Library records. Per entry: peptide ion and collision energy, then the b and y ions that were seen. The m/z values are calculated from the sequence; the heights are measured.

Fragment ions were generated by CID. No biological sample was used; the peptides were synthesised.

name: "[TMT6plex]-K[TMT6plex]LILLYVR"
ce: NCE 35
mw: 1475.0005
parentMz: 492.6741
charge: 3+
msms:
- [175.1190, 15, "y1+"]
- [274.1874, 1, "y2+"]
- [294.2177, 23, "b1++"]
- [350.7597, 30, "b2++"]
- [407.3018, 64, "b3++"]
- [437.2507, 7, "y3+"]
- [445.2971, 3, "y7++"]
- [463.8438, 59, "b4++"]
- [520.3858, 100, "b5++"]
- [550.3348, 12, "y4+"]
- [601.9175, 76, "b6++"]
- [651.4517, 41, "b7++"]
- [663.4188, 28, "y5+"]
- [776.5029, 11, "y6+"]
- [813.5963, 1, "b3+"]
- [889.5870, 6, "y7+"]
- [1039.7644, 1, "b5+"]
- [1202.8276, 2, "b6+"]

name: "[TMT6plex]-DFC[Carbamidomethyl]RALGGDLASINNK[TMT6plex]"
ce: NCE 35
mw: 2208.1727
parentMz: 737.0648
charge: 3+
msms:
- [345.1971, 8, "b1+"]
- [359.2265, 1, "y4++"]
- [376.2757, 16, "y1+"]
- [402.7425, 1, "y5++"]
- [404.7023, 2, "b4++"]
- [490.3187, 9, "y2+"]
- [492.2656, 2, "b2+"]
- [525.2736, 2, "b7++"]
- [552.3165, 1, "y8++"]
- [604.3616, 22, "y3+"]
- [609.3380, 3, "y10++"]
- [611.2979, 100, "b9++"]
- [652.2962, 5, "b3+"]
- [665.8801, 3, "y11++"]
- [667.8398, 17, "b10++"]
- [701.3986, 20, "y12++"]
- [703.3584, 33, "b11++"]
- [717.4457, 14, "y4+"]
- [746.8745, 8, "b12++"]
- [779.4492, 5, "y13++"]
- [803.4164, 10, "b13++"]
- [804.4777, 15, "y5+"]
- [808.3973, 7, "b4+"]
- [859.4645, 3, "y14++"]
- [860.4379, 14, "b14++"]
- [875.5148, 10, "y6+"]
- [879.4344, 1, "b5+"]
- [917.4594, 14, "b15++"]
- [932.9987, 16, "y15++"]
- [988.5989, 26, "y7+"]
- [992.5185, 3, "b6+"]
- [1217.6687, 2, "y10+"]
- [1221.5884, 2, "b9+"]
- [1405.7096, 2, "b11+"]

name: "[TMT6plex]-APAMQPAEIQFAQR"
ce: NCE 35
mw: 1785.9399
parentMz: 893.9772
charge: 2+
msms:
- [301.2073, 26, "b1+"]
- [374.2146, 2, "y3+"]
- [398.2601, 2, "b2+"]
- [469.2972, 12, "b3+"]
- [521.2831, 5, "y4+"]
- [530.2827, 3, "y9++"]
- [600.3377, 20, "b4+"]
- [649.3416, 9, "y5+"]
- [659.8323, 2, "y11++"]
- [728.3962, 51, "b5+"]
- [743.8772, 18, "y13++"]
- [762.4257, 25, "y6+"]
- [825.4490, 1, "b6+"]
- [962.5054, 5, "y8+"]
- [1025.5287, 21, "b8+"]
- [1059.5582, 95, "y9+"]
- [1138.6128, 10, "b9+"]
- [1187.6167, 21, "y10+"]
- [1266.6714, 7, "b10+"]
- [1318.6572, 10, "y11+"]
- [1389.6943, 4, "y12+"]
- [1413.7397, 4, "b11+"]
- [1484.7769, 4, "b12+"]
- [1486.7471, 100, "y13+"]
- [1612.8354, 6, "b13+"]

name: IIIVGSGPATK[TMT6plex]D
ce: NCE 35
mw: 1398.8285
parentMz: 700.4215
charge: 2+
msms:
- [227.1754, 9, "b2+"]
- [340.2595, 18, "b3+"]
- [409.2345, 4, "y6++"]
- [439.3279, 15, "b4+"]
- [452.7505, 8, "y7++"]
- [481.2612, 10, "y8++"]
- [491.3027, 15, "y2+"]
- [496.3493, 9, "b5+"]
- [530.7955, 58, "y9++"]
- [583.3813, 12, "b6+"]
- [587.3375, 64, "y10++"]
- [592.3503, 11, "y3+"]
- [633.9028, 100, "b11++"]
- [640.4028, 24, "b7+"]
- [643.8795, 61, "y11++"]
- [663.3875, 10, "y4+"]
- [737.4556, 3, "b8+"]
- [760.4402, 65, "y5+"]
- [808.4927, 5, "b9+"]
- [817.4617, 45, "y6+"]
- [904.4937, 29, "y7+"]
- [909.5404, 6, "b10+"]
- [961.5152, 70, "y8+"]
- [1060.5836, 15, "y9+"]
- [1173.6677, 3, "y10+"]